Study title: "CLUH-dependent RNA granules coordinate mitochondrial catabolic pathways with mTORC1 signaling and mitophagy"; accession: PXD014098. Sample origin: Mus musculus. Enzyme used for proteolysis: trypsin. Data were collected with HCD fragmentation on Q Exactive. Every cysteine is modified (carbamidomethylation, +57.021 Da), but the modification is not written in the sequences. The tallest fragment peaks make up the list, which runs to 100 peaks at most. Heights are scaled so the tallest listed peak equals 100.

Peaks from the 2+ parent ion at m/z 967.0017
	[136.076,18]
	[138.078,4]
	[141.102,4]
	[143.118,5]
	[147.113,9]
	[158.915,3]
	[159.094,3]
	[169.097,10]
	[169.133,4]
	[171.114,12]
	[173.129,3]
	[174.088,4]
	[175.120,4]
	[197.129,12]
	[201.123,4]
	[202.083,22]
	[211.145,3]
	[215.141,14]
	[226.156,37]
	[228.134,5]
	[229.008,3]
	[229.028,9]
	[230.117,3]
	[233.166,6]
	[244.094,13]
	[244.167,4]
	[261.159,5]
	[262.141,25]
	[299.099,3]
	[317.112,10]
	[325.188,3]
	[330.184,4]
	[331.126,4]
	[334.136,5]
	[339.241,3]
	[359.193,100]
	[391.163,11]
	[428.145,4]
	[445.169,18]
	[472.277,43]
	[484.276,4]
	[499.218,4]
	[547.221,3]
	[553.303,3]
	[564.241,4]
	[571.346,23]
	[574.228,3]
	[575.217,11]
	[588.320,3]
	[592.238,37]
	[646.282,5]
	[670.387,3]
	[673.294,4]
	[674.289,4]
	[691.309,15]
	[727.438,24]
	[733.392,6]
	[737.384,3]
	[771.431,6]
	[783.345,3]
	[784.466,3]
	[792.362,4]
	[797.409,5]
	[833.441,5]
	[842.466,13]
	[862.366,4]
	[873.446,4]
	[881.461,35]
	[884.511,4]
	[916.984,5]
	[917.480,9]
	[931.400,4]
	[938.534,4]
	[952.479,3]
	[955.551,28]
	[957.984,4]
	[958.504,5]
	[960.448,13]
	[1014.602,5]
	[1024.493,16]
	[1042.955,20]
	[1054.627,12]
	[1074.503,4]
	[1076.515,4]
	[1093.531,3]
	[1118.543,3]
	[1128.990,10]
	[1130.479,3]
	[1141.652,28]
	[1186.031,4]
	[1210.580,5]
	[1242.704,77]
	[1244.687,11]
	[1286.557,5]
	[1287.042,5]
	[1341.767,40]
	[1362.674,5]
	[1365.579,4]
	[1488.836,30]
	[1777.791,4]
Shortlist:
#1 NSDQFVTSVLDGVVLPKD (99%)
Mods: none
Molecular formula: C85H137N21O30
Theoretical neutral mass: 1931.9840 Da
Error: +2.5 ppm
Cleavages seen: 14 of 17
From protein: Carboxylesterase 1F (Ces1f, Q91WU0)
Position in protein: 313-330
Fragment annotation: y2 at 262.14 | y3 at 359.19 | y4 at 472.28 | y5 at 571.35 | y7 at 727.44 | y8 at 842.47 | y9 at 955.55 | y10 at 1054.63 | y11 at 1141.65 | y12 at 1242.70 | y13 at 1341.77 | y14 at 1488.84 | b2 at 202.08 | b3 at 317.11 | b4 at 445.17 | b5 at 592.24 | b6 at 691.31 | b7 at 792.36 | b13 at 1362.67 | y9-NH3 at 938.53 | b3-H2O at 299.10 | b4-NH3 at 428.15 | b5-H2O at 574.23 | b5-NH3 at 575.22 | b6-H2O at 673.29 | b6-NH3 at 674.29 | b8-NH3 at 862.37 | b9-H2O at 960.45 | b10-NH3 at 1074.50 | a2 at 174.09 | a5 at 564.24 | precursor-NH3^2 at 958.50 | internal VT-CO at 173.13 | internal VT at 201.12 | internal LP at 211.15 | internal PK at 226.16 | internal DQ at 244.09 | internal SDQ at 331.13 | internal LPK at 339.24 | internal DQF at 391.16